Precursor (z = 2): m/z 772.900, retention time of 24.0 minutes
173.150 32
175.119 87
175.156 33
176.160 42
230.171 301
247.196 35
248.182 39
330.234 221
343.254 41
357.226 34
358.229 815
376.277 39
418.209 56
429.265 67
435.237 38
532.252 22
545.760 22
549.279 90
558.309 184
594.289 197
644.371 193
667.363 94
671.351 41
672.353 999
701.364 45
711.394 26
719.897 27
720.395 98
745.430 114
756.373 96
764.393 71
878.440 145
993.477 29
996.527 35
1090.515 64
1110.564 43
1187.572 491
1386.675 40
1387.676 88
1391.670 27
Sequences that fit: {"[TMT6plex]-QPPDVTENPYR": "99%"}
Mods: a TMT 6/10/11-plex tag on the N-terminus
Chemical formula: C65[13C]4H106N17[15N]O22
Theoretical neutral mass: 1543.7834 Da
Explained intensity: 54%
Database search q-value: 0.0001
Source protein: CWF19-like protein 1 (Cwf19l1, A6JHE9)
Position in protein: 257-267
Taxon: Rattus norvegicus
Observed mass: 1543.785 Da
Order not fixed by the main ion series: P3-D4, V5-E7, P9-Y10
Annotation:
173.150 32 ?
175.119 87 y1
175.156 33 ?
176.160 42 ?
230.171 301 intact tag
247.196 35 ?
248.182 39 ?
330.234 221 a1
343.254 41 ?
357.226 34 ?
358.229 815 b1
376.277 39 ?
418.209 56 y3-NH3
429.265 67 ?
435.237 38 y3
532.252 22 y4-NH3
545.760 22 y9 2+
549.279 90 y4
558.309 184 ?
594.289 197 y10 2+
644.371 193 ?
667.363 94 b4
671.351 41 ?
672.353 999 ?
701.364 45 ?
711.394 26 ?
719.897 27 ?
720.395 98 ?
745.430 114 ?
756.373 96 ?
764.393 71 prec-NH3 2+
878.440 145 y7
993.477 29 ?
996.527 35 b7
1090.515 64 y9
1110.564 43 b8
1187.572 491 y10
1386.675 40 ?
1387.676 88 ?
1391.670 27 ?

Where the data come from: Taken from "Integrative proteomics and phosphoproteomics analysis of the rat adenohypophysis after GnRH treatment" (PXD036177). Sample from Rattus norvegicus. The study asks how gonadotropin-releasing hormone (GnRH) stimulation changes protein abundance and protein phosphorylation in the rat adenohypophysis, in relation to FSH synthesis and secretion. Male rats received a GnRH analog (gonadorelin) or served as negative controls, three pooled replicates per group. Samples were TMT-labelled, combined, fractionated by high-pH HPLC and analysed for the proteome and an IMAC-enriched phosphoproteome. Sample conditions: material: adenohypophysis; multiplexed conditions: negative control and GnRH (gonadorelin) treated. The peptides result from digestion with trypsin. MS instrument: Q Exactive HF | fragmentation: HCD.